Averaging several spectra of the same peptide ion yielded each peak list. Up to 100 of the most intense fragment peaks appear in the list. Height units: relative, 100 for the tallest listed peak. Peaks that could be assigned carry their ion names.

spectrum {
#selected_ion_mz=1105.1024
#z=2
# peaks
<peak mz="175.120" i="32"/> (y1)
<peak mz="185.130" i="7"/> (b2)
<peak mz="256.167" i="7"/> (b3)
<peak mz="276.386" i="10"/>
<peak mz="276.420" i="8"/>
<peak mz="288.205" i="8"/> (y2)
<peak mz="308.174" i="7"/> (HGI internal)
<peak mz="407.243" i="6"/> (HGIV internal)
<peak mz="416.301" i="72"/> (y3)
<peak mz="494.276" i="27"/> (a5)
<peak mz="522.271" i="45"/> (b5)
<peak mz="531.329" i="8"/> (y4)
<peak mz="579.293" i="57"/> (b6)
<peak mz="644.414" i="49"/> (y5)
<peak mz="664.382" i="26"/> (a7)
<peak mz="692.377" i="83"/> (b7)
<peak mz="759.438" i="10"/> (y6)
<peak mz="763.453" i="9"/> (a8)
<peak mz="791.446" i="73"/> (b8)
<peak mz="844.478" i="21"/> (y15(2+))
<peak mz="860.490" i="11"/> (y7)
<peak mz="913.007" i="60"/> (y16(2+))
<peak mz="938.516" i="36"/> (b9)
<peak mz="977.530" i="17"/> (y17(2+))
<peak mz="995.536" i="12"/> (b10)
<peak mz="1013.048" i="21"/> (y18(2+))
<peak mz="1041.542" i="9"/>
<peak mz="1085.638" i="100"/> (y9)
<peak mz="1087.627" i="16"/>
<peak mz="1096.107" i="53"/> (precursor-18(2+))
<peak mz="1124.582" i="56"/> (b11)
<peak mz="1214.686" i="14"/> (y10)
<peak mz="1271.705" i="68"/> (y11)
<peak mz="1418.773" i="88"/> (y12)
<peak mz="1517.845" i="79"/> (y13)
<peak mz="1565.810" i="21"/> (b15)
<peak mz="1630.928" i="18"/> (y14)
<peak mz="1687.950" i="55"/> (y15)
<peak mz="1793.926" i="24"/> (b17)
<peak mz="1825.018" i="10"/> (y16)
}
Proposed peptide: ALAEHGIVFGEPKTDIDKIR
Confidence: 99%
Mods: none; Elemental formula: C99H161N27O30; Monoisotopic mass: 2208.1903 Da; Intensity explained: 97%; Cleavages seen: 17 of 19; Protein match: Dihydrolipoyl dehydrogenase (lpdA, P0A9P0); Position in protein: 68-87; Stretches of unproven order: A1-L2, P12-K13

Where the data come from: Species sampled: Escherichia coli. Fragmentation was carried out by HCD.